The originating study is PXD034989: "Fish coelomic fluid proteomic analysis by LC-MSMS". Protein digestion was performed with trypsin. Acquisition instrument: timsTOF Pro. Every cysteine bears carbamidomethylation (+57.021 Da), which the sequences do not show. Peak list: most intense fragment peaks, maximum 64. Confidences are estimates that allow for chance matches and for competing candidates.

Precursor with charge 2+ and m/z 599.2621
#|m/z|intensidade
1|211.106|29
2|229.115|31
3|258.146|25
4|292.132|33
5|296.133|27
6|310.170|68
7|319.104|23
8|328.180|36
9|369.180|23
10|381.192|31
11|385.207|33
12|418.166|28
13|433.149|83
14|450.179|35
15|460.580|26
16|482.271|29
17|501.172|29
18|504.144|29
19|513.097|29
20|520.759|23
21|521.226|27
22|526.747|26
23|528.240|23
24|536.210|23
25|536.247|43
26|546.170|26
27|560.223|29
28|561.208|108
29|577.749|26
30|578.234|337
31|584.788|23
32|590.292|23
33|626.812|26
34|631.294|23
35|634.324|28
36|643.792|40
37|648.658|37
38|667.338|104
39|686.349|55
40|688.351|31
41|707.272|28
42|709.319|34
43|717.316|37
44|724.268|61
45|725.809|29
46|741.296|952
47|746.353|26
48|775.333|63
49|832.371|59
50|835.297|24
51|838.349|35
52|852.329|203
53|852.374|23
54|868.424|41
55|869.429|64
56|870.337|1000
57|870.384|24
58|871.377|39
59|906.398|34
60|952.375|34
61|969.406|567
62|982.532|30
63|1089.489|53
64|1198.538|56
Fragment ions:
- y6, 870.337
- y5, 741.296
- y7, 969.406
- y4, 578.234
- y6-H2O, 852.329
- y4-NH3, 561.208
- y3-NH3, 433.149
- b3-H2O, 310.170
- y5-NH3, 724.268
- b3, 328.180
- y3, 450.179
- y7-NH3, 952.375
- b2, 229.115
- y4-H2O, 560.223
- b2-H2O, 211.106
Top hit: EVVEYQCDR, 0.99
Precursor mass error: -3.0 ppm | Cleavages seen: 5 of 8 | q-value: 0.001